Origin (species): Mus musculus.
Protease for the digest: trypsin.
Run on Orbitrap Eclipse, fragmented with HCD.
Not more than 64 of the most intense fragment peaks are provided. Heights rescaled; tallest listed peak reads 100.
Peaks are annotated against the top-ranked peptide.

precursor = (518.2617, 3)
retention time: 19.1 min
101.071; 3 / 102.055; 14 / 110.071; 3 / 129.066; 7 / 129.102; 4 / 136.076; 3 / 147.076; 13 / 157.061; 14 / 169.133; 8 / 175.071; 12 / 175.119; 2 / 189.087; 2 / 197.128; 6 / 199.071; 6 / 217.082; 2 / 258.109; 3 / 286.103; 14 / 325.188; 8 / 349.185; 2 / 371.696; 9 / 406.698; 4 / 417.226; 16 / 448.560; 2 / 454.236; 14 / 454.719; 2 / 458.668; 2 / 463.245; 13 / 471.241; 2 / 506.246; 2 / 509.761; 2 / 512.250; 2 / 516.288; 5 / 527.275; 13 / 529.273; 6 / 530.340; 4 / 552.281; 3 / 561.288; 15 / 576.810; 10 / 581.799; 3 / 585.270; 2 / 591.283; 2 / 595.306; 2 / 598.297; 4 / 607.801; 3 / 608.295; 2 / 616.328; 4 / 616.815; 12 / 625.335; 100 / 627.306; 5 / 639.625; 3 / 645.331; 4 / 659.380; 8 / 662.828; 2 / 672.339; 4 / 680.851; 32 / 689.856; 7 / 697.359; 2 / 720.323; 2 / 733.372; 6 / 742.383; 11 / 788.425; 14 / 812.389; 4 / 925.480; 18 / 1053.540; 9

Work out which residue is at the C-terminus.
Lysine, i.e. K.

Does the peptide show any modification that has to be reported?
Modifications to report: none.

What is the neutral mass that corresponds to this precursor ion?
The expression (m/z − 1.00728) × 3 evaluates to 1551.763 Da.

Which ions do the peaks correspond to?
y(4) at 530.340, y(5) at 659.380, y(6) at 788.425, y(7) at 925.480, y(7)²⁺ at 463.245, y(8) at 1053.540, y(8)²⁺ at 527.275, y(9)²⁺ at 576.810, y(10)²⁺ at 625.335, y(10)³⁺ at 417.226, y(11)²⁺ at 689.856, y(12)²⁺ at 733.372, b(2) at 175.071, y(1)-H2O at 129.102, y(7)-H2O²⁺ at 454.236, y(10)-H2O²⁺ at 616.328, y(11)-H2O²⁺ at 680.851, b(2)-H2O at 157.061, b(3)-H2O at 286.103, a(2) at 147.076, int. PV-CO at 169.133, int. SE-CO at 189.087, int. PV at 197.128, int. SE-H2O at 199.071, int. SE at 217.082, int. PVQ at 325.188, imm(Q) at 101.071, imm(E) at 102.055, imm(H) at 110.071

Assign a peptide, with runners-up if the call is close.
SSEPVQHEENIRK (confident)